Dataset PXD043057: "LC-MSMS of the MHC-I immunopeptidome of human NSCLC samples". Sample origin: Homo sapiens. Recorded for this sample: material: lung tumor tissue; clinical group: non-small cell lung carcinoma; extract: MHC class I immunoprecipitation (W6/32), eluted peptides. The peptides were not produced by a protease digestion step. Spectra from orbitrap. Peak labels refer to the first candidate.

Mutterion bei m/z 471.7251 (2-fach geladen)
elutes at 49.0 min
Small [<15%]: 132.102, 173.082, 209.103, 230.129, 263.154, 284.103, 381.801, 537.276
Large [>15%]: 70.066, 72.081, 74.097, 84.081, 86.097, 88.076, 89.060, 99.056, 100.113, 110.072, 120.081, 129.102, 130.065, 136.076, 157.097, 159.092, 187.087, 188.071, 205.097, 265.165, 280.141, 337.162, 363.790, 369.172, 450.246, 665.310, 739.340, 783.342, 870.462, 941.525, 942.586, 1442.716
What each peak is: 86.097: imm. L/I; 110.072: imm. H; 159.092: imm. W; 187.087: y1-H2O; 205.097: y1; 280.141: b3; 337.162: b4; 450.246: b5; 537.276: b6; 783.342: y7-NH3
Sequence: AAHGISSNW
Estimated confidence: very strong
Mods: none
Formula: C41H59N13O13
Theoretical neutral mass: 941.4355 Da
Mass error: +0.1 ppm
Explained intensity: 33%
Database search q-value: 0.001
From protein: Phosphatidylinositol 4-phosphate 3-kinase C2 domain-containing subunit alpha (PIK3C2A, O00443)
Taxon: Homo sapiens
Observed mass: 941.436 Da
Residues whose order the peaks leave open: A1-H3, S7-N8